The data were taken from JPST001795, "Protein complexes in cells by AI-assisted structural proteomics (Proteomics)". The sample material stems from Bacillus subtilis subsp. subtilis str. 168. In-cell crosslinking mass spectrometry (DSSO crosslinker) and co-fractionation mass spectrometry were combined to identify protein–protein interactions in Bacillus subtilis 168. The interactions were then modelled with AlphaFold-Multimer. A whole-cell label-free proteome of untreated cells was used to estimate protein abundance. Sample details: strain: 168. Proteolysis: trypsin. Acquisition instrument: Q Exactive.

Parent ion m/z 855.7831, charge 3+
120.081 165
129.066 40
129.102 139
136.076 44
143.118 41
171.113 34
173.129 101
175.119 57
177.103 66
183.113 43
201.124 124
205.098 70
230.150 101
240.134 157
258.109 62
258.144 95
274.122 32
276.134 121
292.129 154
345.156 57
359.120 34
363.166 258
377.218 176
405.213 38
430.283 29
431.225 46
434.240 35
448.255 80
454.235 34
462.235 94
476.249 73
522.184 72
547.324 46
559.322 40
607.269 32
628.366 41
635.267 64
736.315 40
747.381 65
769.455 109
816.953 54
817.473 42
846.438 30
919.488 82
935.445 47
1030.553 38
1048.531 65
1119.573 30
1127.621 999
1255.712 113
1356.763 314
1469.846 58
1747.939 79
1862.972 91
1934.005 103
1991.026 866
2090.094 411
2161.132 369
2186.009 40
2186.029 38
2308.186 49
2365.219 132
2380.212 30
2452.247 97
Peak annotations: 175.119 is y1, 559.322 is y5, 769.455 is y7, 1127.621 is y10, 1255.712 is y11, 628.366 is y11(2+), 1356.763 is y12, 1469.846 is y13, 816.953 is y14(2+), 1747.939 is y15, 1862.972 is y16, 1934.005 is y17, 1991.026 is y18, 2090.094 is y19, 2161.132 is y20, 2308.186 is y21, 2365.219 is y22, 2452.247 is y23, 201.124 is b2, 258.144 is b3, 405.213 is b4, 476.249 is b5, 183.113 is b2-18, 240.134 is b3-18, 173.129 is a2, 230.150 is a3, 377.218 is a4, 448.255 is a5, 129.066 is int(GA), 143.118 is int(AV-28), 171.113 is int(AV), 177.103 is int(GF-28), 205.098 is int(GF), 276.134 is int(GFA), 292.129 is int(SGF), 359.120 is int(GADD), 363.166 is int(SGFA), 120.081 is immonium F, 136.076 is immonium Y
Best candidate: LSGFAVGADDYITKPFNPLELAAR (high, 99%)
Theoretical neutral mass: 2564.3275 Da; Error: -0.0 ppm; Bond coverage: 17 of 23; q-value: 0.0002; Protein's organism: Bacillus subtilis; Residues the ladder does not order: P15-N17, P18-L19, E20-A23